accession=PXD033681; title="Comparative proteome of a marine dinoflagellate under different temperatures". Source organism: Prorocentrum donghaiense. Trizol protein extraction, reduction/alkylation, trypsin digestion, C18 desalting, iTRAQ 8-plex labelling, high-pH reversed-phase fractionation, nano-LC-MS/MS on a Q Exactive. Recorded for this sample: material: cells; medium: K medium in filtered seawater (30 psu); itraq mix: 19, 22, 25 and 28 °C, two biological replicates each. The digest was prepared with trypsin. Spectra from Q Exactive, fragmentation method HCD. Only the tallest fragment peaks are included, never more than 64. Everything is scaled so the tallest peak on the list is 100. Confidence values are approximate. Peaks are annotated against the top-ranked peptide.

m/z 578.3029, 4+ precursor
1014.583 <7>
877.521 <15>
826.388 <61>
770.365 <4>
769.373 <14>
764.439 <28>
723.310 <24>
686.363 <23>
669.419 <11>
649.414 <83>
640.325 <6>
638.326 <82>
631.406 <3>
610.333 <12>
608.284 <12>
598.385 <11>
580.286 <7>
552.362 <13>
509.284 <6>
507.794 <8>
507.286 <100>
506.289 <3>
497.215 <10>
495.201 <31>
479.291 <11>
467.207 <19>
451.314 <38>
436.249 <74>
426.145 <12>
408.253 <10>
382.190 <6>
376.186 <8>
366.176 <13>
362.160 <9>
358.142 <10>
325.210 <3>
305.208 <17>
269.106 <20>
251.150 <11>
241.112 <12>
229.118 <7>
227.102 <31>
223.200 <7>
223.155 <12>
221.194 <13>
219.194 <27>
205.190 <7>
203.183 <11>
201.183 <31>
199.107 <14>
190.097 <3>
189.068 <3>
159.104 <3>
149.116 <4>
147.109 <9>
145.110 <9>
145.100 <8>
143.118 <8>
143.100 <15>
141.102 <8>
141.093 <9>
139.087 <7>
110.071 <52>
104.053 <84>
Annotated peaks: 451.314 (y1+ +K[+304.2054]), 552.362 (y2+ +T), 649.414 (y3+ +P), 325.210 (y3++), 764.439 (y4+ +D), 877.521 (y5+ +I), 1014.583 (y6+ +H), 507.794 (y6++), 686.363 (y9++ +PEM), 436.249 (b1+ +[+304.2054]-M), 507.286 (b2+ +A), 638.326 (b3+ +M), 826.388 (b5+ +MG), 631.406 (y3-H2O+), 408.253 (a1+), 479.291 (a2+), 610.333 (a3+), 189.068 (int MG), 199.107 (int PT), 223.155 (int HI-CO), 227.102 (int PE), 229.118 (int ID), 241.112 (int MH-CO), 251.150 (int HI), 269.106 (int MH), 358.142 (int PEM), 366.176 (int HID), 382.190 (int MHI), 495.201 (int PEMH), 497.215 (int MHID), 608.284 (int PEMHI), 723.310 (int PEMHID), 104.053 (immonium M), 110.071 (immonium H), 305.208 (cleaved tag)
Candidate: [+304.2054]-MAMMGIPEMHIDPTK[+304.2054] (0.99)
Modifications: an iTRAQ 8-plex tag on the N-terminus and an iTRAQ 8-plex tag on K15
Elemental formula: C86[13C]14H168N24[15N]2O27S4
Precursor error: -1.8 ppm
Explained intensity: 77%
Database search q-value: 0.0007
Measured neutral mass: 2309.182 Da
Order taken from the database: M4-G5, P7-M9